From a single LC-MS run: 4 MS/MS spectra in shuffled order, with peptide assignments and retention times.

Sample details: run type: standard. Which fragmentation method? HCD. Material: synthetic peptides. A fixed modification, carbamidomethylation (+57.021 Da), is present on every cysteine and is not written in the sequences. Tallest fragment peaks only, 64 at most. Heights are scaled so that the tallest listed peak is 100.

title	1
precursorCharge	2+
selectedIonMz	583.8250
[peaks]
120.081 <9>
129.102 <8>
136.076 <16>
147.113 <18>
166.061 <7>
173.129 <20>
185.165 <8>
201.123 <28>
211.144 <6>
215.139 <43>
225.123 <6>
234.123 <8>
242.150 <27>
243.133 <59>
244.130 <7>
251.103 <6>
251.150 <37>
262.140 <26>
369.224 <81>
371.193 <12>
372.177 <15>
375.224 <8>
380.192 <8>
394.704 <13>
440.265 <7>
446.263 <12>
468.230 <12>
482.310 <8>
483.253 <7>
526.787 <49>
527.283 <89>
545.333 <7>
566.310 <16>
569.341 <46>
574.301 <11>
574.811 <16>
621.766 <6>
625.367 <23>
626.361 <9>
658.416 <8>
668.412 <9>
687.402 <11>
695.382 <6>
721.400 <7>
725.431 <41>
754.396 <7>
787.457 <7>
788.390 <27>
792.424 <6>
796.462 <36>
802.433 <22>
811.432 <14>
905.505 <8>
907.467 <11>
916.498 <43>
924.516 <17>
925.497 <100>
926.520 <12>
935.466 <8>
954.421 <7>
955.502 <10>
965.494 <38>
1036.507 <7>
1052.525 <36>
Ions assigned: b2-NH3 225.12, b2 242.15, internal-GVS 244.13, y3 369.22, b3 371.19, y4 482.31, y10 2+ 527.28, y5 569.34, y6 668.41, y7 725.43, y8 796.46
Candidate peptides:
#1 LQEAGVSIPPR - fairly high
RT: 30.5 min

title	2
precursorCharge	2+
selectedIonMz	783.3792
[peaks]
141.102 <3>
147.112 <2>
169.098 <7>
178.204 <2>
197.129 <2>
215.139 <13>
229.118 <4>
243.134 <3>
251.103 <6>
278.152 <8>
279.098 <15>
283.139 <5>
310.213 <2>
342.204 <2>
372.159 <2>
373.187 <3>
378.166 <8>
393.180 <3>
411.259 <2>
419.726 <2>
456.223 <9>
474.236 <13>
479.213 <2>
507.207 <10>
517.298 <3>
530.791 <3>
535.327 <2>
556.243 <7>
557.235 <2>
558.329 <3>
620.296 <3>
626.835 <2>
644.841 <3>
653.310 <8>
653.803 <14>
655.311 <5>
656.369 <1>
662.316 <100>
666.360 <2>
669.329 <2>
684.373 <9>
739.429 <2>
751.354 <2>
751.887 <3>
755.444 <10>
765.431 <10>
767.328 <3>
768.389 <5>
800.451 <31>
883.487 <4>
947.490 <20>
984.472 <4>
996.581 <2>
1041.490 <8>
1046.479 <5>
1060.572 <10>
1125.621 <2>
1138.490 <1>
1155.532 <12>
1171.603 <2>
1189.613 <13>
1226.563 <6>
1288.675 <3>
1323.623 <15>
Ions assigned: internal-PA-CO 141.10, y1 147.11, internal-PA 169.10, a2 215.14, internal-DI 229.12, b2 243.13, internal-YD-CO 251.10, y2 278.15, internal-YD 279.10, internal-PAN 283.14, internal-VYD 378.17, y3 393.18, y4 556.24, y12-H2O 2+ 653.31, y12-NH3 2+ 653.80, y5 655.31, y12 2+ 662.32, y6 768.39, y8 984.47, y9 1041.49, y10 1155.53, y11 1226.56, y12 1323.62
Candidate peptides:
#1 EIPANGTDIVYDMK - high
RT: 37.9 min

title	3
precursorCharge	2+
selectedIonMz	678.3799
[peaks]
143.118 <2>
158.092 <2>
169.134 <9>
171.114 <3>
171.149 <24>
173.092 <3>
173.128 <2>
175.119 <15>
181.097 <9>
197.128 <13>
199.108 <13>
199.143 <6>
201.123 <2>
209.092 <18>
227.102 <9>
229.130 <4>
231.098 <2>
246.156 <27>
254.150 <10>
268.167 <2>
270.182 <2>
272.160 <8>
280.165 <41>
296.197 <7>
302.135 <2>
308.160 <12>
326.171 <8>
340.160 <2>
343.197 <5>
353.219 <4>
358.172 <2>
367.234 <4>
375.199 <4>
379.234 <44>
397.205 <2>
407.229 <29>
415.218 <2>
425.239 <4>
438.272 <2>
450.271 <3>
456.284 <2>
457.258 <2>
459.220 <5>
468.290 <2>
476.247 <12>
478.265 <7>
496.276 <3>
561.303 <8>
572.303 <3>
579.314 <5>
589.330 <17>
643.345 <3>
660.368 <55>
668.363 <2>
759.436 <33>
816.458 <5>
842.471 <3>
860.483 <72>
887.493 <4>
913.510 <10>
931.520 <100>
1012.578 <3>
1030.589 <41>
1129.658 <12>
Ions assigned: internal-VA-CO 143.12, y1-NH3 158.09, internal-PV-CO 169.13, internal-VA 171.11, internal-VV-CO 171.15, internal-AT 173.09, internal-TV-CO 173.13, y1 175.12, internal-PV 197.13, a2 199.11, internal-VV 199.14, internal-TV 201.12, b2-H2O 209.09, b2 227.10, y2-NH3 229.13, internal-TE 231.10, y2 246.16, internal-VAT-H2O 254.15, internal-VVA 270.18, internal-VAT 272.16, internal-PVV 296.20, internal-TEA 302.14, b3-H2O 308.16, b3 326.17, internal-ATVA 343.20, y3-NH3 358.17, internal-PVVA 367.23, y3 375.20, b4-H2O 407.23, internal-ALTE 415.22, b4 425.24, y9-H2O 2+ 457.26, y4-NH3 459.22, y4 476.25, b5-H2O 478.27, b5 496.28, y5-NH3 572.30, b6-H2O 579.31, y5 589.33, y6-NH3 643.35, y6 660.37, y7 759.44, y8-H2O 842.47, y8 860.48, y9-H2O 913.51, y9 931.52, y10-H2O 1012.58, y10 1030.59, y11 1129.66
Candidate peptides:
#1 EPVVATVALTEAR - high
RT: 37.5 min

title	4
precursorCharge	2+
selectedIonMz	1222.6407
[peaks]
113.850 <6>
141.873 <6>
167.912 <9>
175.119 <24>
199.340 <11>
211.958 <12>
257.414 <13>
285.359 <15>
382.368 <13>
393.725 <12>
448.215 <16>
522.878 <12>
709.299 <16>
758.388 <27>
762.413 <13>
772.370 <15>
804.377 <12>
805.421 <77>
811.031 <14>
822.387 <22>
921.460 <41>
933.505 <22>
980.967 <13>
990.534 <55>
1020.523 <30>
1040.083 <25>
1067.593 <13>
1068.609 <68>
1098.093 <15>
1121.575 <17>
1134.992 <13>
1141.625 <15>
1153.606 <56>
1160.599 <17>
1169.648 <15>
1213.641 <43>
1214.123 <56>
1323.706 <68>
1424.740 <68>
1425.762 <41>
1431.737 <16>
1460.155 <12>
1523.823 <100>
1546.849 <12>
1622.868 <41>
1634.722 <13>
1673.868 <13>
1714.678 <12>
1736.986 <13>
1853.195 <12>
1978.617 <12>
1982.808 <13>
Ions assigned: y1 175.12, y4 448.22, b6 709.30, y14 2+ 762.41, b7-H2O 804.38, y7 805.42, b7 822.39, b8 921.46, y8 933.51, y9 990.53, b9 1020.52, y19 2+ 1040.08, b10 1121.58, y10 1153.61, b11-H2O 1160.60, precursor-H2O 2+ 1213.64, precursor-NH3 2+ 1214.12, y12 1323.71, y13 1424.74, y14 1523.82, y15 1622.87
Candidate peptides:
#1 YSDTLELVVTGLYGKPFLSADR - high
RT: 55.1 min